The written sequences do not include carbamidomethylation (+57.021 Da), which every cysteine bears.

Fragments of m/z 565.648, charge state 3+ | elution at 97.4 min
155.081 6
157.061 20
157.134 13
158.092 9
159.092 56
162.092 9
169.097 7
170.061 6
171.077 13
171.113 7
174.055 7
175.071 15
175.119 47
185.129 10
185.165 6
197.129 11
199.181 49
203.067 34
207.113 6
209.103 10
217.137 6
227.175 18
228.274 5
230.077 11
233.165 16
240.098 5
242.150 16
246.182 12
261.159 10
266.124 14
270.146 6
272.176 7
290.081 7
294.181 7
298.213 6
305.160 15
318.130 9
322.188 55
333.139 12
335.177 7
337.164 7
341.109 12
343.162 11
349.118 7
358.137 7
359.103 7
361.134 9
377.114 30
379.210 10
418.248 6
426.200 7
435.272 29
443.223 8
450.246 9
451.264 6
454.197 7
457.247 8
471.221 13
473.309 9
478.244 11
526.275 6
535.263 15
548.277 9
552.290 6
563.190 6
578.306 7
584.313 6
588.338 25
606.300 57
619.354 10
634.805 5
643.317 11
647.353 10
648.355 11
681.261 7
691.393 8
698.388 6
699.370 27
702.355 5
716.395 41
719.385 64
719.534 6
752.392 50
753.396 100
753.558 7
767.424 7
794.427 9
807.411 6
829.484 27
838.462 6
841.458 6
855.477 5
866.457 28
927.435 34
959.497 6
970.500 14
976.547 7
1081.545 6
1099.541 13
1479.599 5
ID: [+42.0106]-NIAHGALFLQDNLVK
Posterior probability: 0.90
Modifications: acetylation on the N-terminus | Chemical formula: C77H123N21O22 | Calculated monoisotopic mass: 1693.9152 Da | Explained intensity: 35% | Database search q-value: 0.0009 | Precursor neutral mass: 1693.922 Da
Annotated peaks:
mz,ion
246.182,y2
473.309,y4
588.338,y5
716.395,y6
829.484,y7
976.547,y8
157.061,b1
270.146,b2
478.244,b4
535.263,b5
606.300,b6
719.385,b7
866.457,b8
698.388,y6-H2O
699.370,y6-NH3
702.355,b7-NH3
242.150,a2
450.246,a4
578.306,a6
691.393,a7
838.462,a8
266.124,int(AHG)
322.188,int(IAH)
337.164,int(AHGA)
343.162,int(DNL)
358.137,int(QDN)
379.210,int(IAHG)
471.221,int(LQDN)

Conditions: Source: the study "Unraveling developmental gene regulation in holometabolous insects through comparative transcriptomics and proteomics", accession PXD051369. Sample source (organism): Bombyx mori. Enzymatic digestion was performed using trypsin. Spectra from Orbitrap Exploris 480, fragmentation method HCD.